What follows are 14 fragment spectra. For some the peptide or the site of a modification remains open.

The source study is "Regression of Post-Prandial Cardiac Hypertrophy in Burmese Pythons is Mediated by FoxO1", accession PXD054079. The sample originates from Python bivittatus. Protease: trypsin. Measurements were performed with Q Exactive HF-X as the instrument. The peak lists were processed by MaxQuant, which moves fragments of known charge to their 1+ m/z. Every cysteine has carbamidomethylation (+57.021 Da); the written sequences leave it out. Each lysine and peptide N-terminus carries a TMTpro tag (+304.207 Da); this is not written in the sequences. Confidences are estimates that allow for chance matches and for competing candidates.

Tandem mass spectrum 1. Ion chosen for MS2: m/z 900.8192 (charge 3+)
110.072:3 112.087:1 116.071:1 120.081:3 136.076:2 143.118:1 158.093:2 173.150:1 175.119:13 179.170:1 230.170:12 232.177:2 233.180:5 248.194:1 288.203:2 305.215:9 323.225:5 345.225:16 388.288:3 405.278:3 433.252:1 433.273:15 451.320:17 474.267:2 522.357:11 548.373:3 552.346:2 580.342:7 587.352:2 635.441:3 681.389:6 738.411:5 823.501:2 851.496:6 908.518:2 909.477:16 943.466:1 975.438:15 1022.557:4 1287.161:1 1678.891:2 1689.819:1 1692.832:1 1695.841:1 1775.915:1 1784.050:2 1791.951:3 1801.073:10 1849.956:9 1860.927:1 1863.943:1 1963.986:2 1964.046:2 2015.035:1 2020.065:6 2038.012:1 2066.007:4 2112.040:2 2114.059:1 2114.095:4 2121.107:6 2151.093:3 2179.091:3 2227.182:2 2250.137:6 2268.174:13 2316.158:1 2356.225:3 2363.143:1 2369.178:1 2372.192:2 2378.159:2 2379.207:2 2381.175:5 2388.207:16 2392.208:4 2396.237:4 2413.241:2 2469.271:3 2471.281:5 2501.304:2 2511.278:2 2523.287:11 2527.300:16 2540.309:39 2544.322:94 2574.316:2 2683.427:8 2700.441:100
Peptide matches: none found

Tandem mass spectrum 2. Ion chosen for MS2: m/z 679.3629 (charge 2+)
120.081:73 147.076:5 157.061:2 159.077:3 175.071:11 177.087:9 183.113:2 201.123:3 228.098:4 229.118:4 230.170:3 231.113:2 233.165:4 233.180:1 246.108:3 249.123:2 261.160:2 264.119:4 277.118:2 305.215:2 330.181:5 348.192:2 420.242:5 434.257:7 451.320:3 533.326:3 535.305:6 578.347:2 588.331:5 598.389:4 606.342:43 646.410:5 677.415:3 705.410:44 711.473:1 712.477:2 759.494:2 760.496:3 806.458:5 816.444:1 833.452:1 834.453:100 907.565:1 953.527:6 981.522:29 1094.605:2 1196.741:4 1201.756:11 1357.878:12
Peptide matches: {"ETAVEFLSSA": 0.95}
Peak assignments: 120.081 -> imm F; 147.076 -> SS-CO internal; 157.061 -> SS-H2O internal; 159.077 -> y2-H2O; 175.071 -> SS internal; 177.087 -> y2; 183.113 -> LS-H2O internal; 201.123 -> LS internal; 229.118 -> VE internal; 233.165 -> FL-CO internal; 246.108 -> y3-H2O; 249.123 -> EF-CO internal; 261.160 -> FL internal; 264.119 -> y3; 277.118 -> EF internal; 305.215 -> tag ion; 330.181 -> FLS-H2O internal; 348.192 -> FLS internal; 434.257 -> b1; 535.305 -> b2; 578.347 -> a3; 588.331 -> b3-H2O; 606.342 -> b3; 677.415 -> a4; 705.410 -> b4; 806.458 -> a5; 816.444 -> b5-H2O; 834.453 -> b5; 953.527 -> a6; 981.522 -> b6; 1094.605 -> b7

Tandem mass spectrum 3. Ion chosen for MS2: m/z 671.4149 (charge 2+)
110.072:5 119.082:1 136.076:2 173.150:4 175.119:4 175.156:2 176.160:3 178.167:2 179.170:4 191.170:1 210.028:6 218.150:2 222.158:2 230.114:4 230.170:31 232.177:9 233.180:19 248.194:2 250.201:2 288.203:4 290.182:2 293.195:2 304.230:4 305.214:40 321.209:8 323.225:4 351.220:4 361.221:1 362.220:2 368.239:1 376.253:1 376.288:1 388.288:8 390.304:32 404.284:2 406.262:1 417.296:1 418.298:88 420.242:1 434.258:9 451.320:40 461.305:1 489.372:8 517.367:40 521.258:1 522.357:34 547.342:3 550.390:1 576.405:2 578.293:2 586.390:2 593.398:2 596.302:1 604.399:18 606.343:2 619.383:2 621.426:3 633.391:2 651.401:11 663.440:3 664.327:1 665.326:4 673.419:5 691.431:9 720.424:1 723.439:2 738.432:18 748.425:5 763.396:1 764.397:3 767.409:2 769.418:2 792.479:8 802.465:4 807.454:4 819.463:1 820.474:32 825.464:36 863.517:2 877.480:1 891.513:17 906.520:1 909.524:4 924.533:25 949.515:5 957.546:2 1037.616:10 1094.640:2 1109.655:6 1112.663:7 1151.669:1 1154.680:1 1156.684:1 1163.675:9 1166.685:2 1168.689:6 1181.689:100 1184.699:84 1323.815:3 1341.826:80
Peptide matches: {"LVSSEAK": 0.95}
Peak assignments: 305.214 -> tag ion; 390.304 -> a1; 418.298 -> b1; 451.320 -> y1; 489.372 -> a2; 517.367 -> b2; 522.357 -> y2; 576.405 -> a3; 586.390 -> b3-H2O; 604.399 -> b3; 633.391 -> y3-H2O; 651.401 -> y3; 663.440 -> a4; 673.419 -> b4-H2O; 691.431 -> b4; 720.424 -> y4-H2O; 738.432 -> y4; 792.479 -> a5; 802.465 -> b5-H2O; 807.454 -> y5-H2O; 820.474 -> b5; 825.464 -> y5; 863.517 -> a6; 891.513 -> b6; 906.520 -> y6-H2O; 924.533 -> y6; 1341.826 -> precursor

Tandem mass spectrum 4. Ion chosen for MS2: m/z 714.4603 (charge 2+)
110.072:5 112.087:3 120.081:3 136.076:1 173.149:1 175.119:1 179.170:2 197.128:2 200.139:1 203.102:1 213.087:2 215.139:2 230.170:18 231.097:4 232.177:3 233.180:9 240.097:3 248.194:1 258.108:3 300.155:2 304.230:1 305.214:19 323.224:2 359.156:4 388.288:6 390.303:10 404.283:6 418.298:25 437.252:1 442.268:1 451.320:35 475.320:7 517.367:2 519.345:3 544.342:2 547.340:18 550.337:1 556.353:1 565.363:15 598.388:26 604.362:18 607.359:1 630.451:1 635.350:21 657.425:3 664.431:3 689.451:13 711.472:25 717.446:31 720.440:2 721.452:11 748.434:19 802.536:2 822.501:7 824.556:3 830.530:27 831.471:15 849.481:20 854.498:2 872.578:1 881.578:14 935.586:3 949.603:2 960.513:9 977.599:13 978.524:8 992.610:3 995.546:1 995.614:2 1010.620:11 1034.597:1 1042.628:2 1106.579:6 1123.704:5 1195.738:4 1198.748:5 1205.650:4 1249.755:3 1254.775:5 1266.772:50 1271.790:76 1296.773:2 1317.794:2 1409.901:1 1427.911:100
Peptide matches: {"LEGILFK": 0.30, "LEGLLFK": 0.30, "LEGLIFK": 0.30}
Leucine and isoleucine cannot be told apart here.
Peak assignments for the leading candidate: 120.081 -> imm F; 300.155 -> EGI internal; 305.214 -> tag ion; 390.303 -> a1; 418.298 -> b1; 451.320 -> y1; 519.345 -> a2; 547.340 -> b2; 598.388 -> y2; 604.362 -> b3; 689.451 -> a4; 711.472 -> y3; 717.446 -> b4; 802.536 -> a5; 824.556 -> y4; 830.530 -> b5; 881.578 -> y5; 949.603 -> a6; 977.599 -> b6; 992.610 -> y6-H2O; 1010.620 -> y6; 1427.911 -> precursor

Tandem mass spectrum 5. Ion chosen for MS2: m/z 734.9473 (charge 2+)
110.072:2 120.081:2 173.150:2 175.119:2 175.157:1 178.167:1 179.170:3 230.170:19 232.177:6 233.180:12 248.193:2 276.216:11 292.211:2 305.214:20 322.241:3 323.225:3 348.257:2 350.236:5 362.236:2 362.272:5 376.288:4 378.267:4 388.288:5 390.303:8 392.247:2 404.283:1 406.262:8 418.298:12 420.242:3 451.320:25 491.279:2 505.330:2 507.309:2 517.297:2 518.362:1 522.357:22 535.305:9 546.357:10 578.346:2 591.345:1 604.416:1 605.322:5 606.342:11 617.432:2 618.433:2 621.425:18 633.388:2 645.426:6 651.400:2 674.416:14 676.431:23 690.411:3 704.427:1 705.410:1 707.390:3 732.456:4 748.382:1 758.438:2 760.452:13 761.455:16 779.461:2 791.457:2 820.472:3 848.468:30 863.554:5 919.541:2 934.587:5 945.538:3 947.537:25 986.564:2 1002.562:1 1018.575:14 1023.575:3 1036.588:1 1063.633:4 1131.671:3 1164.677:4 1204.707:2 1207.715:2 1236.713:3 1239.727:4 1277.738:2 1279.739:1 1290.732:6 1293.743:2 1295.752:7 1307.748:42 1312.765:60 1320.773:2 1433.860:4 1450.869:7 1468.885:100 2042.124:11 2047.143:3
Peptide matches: {"TEAEIVAK": 0.85}
Peak assignments: 305.214 -> tag ion; 378.267 -> a1; 406.262 -> b1; 451.320 -> y1; 505.330 -> y2-NH3; 507.309 -> a2; 517.297 -> b2-H2O; 522.357 -> y2; 535.305 -> b2; 578.346 -> a3; 606.342 -> b3; 621.425 -> y3; 820.472 -> a5; 848.468 -> b5; 863.554 -> y5; 919.541 -> a6; 934.587 -> y6; 947.537 -> b6; 1018.575 -> b7; 1063.633 -> y7; 1468.885 -> precursor

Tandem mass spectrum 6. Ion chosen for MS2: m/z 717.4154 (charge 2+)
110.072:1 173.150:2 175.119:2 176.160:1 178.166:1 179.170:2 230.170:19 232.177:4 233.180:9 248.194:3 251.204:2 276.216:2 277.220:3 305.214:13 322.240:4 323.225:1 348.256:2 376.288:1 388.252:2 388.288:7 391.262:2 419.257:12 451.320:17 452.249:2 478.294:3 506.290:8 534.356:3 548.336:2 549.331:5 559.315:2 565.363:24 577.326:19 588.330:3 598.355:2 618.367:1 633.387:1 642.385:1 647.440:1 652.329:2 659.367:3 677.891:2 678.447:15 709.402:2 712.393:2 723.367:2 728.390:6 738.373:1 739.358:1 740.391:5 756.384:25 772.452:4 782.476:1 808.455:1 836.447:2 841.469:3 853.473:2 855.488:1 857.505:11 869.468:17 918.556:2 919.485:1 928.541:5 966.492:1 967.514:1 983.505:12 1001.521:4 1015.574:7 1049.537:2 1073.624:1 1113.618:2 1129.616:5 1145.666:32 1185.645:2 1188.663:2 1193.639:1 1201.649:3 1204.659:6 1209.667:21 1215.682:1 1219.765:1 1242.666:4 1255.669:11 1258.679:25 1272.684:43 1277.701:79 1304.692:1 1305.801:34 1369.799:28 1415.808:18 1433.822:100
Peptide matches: not identified

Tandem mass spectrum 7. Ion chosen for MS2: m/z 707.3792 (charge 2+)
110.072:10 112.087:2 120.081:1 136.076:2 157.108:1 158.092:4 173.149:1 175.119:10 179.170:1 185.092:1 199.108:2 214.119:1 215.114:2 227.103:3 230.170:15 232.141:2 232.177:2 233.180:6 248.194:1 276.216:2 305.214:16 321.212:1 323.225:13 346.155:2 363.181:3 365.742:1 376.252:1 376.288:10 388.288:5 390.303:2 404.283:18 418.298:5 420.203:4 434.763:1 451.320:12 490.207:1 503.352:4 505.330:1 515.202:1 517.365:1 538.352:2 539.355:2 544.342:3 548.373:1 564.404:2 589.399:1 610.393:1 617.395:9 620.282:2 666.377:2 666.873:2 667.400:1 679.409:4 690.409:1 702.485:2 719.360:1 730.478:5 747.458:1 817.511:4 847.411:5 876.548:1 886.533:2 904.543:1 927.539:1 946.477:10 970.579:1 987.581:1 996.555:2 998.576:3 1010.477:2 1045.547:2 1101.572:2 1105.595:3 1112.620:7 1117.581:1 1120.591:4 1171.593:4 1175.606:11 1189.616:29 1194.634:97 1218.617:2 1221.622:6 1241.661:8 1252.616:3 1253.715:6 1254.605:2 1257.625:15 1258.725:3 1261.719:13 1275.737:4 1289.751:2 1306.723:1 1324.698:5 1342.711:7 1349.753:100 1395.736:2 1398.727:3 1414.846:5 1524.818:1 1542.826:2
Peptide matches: {"VVNISSM[+15.9949]MGR": 0.90}
Peak assignments: 112.087 -> imm R-NH3; 157.108 -> y1-H2O; 158.092 -> y1-NH3; 175.119 -> y1; 215.114 -> y2-NH3; 232.141 -> y2; 305.214 -> tag ion; 346.155 -> y3-NH3; 363.181 -> y3; 376.288 -> a1; 404.283 -> b1; 503.352 -> b2; 589.399 -> a3; 617.395 -> b3; 620.282 -> y6-CH4SO; 702.485 -> a4; 730.478 -> b4; 817.511 -> b5; 847.411 -> y8-CH4SO; 876.548 -> a6; 886.533 -> b6-H2O; 904.543 -> b6; 946.477 -> y9-CH4SO; 987.581 -> b7-CH4SO; 1010.477 -> y9; 1221.622 -> b9-H2O

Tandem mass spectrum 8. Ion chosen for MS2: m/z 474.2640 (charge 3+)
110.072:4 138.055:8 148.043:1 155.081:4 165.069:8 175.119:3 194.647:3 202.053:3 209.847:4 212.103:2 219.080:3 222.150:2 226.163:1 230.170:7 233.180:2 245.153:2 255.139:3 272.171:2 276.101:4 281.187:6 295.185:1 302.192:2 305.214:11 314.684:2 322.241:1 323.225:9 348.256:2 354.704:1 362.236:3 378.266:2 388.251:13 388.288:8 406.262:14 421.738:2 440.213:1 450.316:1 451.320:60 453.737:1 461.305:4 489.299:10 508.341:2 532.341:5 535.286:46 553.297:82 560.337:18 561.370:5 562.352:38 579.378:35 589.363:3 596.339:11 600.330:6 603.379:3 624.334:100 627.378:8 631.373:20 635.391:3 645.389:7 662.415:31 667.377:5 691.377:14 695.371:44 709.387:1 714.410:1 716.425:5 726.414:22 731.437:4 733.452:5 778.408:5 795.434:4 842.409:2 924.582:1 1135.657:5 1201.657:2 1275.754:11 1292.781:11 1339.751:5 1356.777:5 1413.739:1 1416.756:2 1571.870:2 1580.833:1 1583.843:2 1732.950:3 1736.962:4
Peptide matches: {"TM[+15.9949]AAM[+15.9949]QK": 0.99}
Peak assignments: 219.080 -> M[+15.9949]A internal; 226.163 -> y1++; 276.101 -> M[+15.9949]Q internal; 305.214 -> tag ion; 378.266 -> a1; 406.262 -> b1; 451.320 -> y1; 489.299 -> b2-CH4SO; 535.286 -> b2-H2O; 553.297 -> b2; 560.337 -> b3-CH4SO; 561.370 -> y2-H2O; 562.352 -> y2-NH3; 579.378 -> y2; 596.339 -> a3; 624.334 -> b3; 631.373 -> b4-CH4SO; 662.415 -> y3-CH4SO; 667.377 -> a4; 695.371 -> b4; 709.387 -> y3-NH3; 726.414 -> y3; 733.452 -> y4-CH4SO; 778.408 -> b5-CH4SO; 842.409 -> b5

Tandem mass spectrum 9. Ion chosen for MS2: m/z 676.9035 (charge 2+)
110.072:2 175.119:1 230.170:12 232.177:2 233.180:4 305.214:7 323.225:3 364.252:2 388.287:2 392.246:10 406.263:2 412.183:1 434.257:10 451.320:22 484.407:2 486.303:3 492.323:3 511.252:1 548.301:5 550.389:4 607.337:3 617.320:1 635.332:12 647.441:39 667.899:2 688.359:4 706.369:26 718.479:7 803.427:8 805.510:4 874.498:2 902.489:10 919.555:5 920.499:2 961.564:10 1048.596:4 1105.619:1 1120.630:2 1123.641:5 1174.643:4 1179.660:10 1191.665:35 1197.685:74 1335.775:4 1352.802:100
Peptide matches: {"ENSAPVK": 0.95}
Peak assignments: 305.214 -> tag ion; 406.263 -> a1; 434.257 -> b1; 451.320 -> y1; 548.301 -> b2; 550.389 -> y2; 607.337 -> a3; 617.320 -> b3-H2O; 635.332 -> b3; 647.441 -> y3; 667.899 -> precursor-H2O++; 688.359 -> b4-H2O; 706.369 -> b4; 718.479 -> y4; 803.427 -> b5; 805.510 -> y5; 874.498 -> a6; 902.489 -> b6; 919.555 -> y6; 1352.802 -> precursor

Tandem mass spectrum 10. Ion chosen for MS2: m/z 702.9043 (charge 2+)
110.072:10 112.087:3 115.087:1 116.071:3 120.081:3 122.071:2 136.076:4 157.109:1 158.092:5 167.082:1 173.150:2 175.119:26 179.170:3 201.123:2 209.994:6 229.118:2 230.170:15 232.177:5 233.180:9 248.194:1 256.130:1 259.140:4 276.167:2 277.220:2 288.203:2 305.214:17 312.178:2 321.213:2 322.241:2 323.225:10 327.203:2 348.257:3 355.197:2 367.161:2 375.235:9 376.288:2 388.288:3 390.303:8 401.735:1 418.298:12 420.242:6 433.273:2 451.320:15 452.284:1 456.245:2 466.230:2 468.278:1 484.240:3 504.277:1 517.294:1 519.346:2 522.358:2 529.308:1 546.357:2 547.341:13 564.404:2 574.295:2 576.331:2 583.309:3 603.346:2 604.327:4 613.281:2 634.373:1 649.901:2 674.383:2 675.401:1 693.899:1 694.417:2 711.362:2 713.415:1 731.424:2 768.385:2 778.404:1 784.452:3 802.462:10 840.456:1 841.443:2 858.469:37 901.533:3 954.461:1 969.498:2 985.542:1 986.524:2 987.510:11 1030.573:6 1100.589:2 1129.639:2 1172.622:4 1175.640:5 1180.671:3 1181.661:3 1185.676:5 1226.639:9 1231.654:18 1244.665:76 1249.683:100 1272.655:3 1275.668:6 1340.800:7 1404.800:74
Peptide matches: {"IEPSAVEVTR": 0.99}
Peak assignments: 112.087 -> imm R-NH3; 157.109 -> y1-H2O; 158.092 -> y1-NH3; 175.119 -> y1; 256.130 -> PSA internal; 259.140 -> y2-NH3; 276.167 -> y2; 305.214 -> tag ion; 355.197 -> PSAV internal; 375.235 -> y3; 390.303 -> a1; 418.298 -> b1; 484.240 -> PSAVE internal; 504.277 -> y4; 519.346 -> a2; 547.341 -> b2; 583.309 -> PSAVEV internal; 603.346 -> y5; 674.383 -> y6; 693.899 -> precursor-H2O++; 713.415 -> b4-H2O; 731.424 -> b4; 784.452 -> b5-H2O; 802.462 -> b5; 840.456 -> y8-H2O; 841.443 -> y8-NH3; 858.469 -> y8; 901.533 -> b6; 969.498 -> y9-H2O; 987.510 -> y9; 1030.573 -> b7; 1129.639 -> b8; 1404.800 -> precursor

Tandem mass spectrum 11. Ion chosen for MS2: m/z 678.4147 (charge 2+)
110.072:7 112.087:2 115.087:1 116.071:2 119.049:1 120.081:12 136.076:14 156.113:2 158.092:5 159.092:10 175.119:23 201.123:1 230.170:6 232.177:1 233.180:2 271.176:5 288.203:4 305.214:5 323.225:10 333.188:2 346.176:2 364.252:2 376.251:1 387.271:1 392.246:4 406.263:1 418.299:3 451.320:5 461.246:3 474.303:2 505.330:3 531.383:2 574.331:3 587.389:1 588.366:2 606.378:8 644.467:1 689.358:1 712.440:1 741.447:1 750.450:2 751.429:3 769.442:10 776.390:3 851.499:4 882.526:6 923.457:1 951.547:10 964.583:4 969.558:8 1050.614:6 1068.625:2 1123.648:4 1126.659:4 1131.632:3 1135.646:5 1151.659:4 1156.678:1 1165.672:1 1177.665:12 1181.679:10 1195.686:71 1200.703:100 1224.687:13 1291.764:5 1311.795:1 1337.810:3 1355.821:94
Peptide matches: {"SLTYLSVLR": 0.99}
Peak assignments: 112.087 -> imm R-NH3; 136.076 -> imm Y; 158.092 -> y1-NH3; 175.119 -> y1; 271.176 -> y2-NH3; 288.203 -> y2; 305.214 -> tag ion; 364.252 -> a1; 387.271 -> y3; 392.246 -> b1; 474.303 -> y4; 505.330 -> b2; 587.389 -> y5; 588.366 -> b3-H2O; 606.378 -> b3; 741.447 -> a4; 750.450 -> y6; 751.429 -> b4-H2O; 769.442 -> b4; 851.499 -> y7; 882.526 -> b5; 951.547 -> b6-H2O; 964.583 -> y8; 969.558 -> b6; 1050.614 -> b7-H2O; 1068.625 -> b7; 1355.821 -> precursor

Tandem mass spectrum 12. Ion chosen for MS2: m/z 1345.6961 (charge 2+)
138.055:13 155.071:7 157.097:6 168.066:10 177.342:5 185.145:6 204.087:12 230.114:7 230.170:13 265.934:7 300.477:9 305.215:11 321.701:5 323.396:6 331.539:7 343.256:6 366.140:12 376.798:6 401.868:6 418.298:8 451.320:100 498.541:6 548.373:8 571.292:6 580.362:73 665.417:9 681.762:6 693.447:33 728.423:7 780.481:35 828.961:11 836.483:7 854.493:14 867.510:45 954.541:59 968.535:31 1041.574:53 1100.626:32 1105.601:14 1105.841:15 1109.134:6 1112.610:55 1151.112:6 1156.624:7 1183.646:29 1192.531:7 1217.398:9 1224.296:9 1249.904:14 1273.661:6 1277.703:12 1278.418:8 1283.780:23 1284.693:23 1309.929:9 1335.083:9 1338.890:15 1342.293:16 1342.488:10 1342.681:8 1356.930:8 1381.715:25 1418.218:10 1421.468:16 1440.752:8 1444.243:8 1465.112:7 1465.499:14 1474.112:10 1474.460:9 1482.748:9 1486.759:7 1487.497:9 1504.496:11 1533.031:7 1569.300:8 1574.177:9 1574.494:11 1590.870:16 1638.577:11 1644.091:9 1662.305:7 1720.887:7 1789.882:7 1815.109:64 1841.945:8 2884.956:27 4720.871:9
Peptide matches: unidentified

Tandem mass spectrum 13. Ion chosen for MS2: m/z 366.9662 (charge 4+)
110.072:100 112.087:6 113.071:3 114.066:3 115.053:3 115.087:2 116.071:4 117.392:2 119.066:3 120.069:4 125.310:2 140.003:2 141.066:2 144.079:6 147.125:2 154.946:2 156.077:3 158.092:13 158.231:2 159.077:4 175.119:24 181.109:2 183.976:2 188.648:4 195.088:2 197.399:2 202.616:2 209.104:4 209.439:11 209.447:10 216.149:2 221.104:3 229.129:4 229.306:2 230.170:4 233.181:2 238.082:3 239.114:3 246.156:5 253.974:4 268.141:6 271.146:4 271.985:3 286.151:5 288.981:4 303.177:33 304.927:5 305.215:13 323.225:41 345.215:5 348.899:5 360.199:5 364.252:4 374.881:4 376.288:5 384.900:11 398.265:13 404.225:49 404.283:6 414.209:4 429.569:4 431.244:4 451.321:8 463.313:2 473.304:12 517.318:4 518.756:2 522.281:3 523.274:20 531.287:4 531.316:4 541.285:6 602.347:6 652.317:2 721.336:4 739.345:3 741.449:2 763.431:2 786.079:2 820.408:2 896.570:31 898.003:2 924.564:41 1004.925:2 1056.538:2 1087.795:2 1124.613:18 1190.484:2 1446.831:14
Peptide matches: no reliable match

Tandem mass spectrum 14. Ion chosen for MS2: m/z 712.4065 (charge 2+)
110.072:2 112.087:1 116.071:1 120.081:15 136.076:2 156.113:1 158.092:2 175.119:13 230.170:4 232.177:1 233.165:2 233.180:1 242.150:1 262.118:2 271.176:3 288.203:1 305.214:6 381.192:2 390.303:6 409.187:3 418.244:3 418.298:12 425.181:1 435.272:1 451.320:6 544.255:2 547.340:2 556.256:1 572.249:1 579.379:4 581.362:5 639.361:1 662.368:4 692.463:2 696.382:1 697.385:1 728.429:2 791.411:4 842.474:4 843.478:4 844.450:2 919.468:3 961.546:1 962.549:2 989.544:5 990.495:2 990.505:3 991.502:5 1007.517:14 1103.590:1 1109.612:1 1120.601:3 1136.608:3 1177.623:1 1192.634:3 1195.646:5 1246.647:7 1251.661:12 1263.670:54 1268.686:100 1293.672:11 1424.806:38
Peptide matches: {"IYFGGFFIR": 0.98}
Peak assignments: 112.087 -> imm R-NH3; 120.081 -> imm F; 136.076 -> imm Y; 158.092 -> y1-NH3; 175.119 -> y1; 262.118 -> FGG internal; 271.176 -> y2-NH3; 288.203 -> y2; 305.214 -> tag ion; 390.303 -> a1; 409.187 -> FGGF internal; 418.244 -> y3-NH3; 418.298 -> b1; 425.181 -> YFGG internal; 435.272 -> y3; 581.362 -> b2; 639.361 -> y5; 696.382 -> y6; 728.429 -> b3; 842.474 -> b5; 843.478 -> b5 isotope; 961.546 -> a6; 989.544 -> b6; 1136.608 -> b7